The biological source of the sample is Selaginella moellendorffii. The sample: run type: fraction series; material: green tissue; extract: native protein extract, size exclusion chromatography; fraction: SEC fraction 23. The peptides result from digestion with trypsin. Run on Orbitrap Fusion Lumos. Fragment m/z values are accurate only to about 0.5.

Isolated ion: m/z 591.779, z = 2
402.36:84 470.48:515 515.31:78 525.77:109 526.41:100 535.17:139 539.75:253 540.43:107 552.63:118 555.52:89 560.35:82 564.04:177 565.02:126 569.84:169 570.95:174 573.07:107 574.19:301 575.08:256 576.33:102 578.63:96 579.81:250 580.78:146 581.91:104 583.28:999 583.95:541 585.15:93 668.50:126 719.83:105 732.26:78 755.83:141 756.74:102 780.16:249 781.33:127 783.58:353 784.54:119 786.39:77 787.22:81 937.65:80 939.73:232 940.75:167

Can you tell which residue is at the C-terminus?
Arginine (R)

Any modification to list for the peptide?
Modifications to report: none.

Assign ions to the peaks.
402.36 y4+, 668.50 y6+ +EH, 783.58 y7+ +D, 939.73 y9+ +GV, 470.48 y9++, 535.17 y10++ +E, 515.31 b5+, 937.65 b9+, 784.54 y7+ 13C, 940.75 y9+ 13C

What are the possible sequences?
NEGVDEHGVAR
Estimated probability: 0.99

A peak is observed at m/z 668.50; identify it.
The ion y6+ gives the peak at m/z 668.50; it corresponds to the last 6 residues (EHGVAR), charge 1+.

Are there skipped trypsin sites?
Zero missed sites.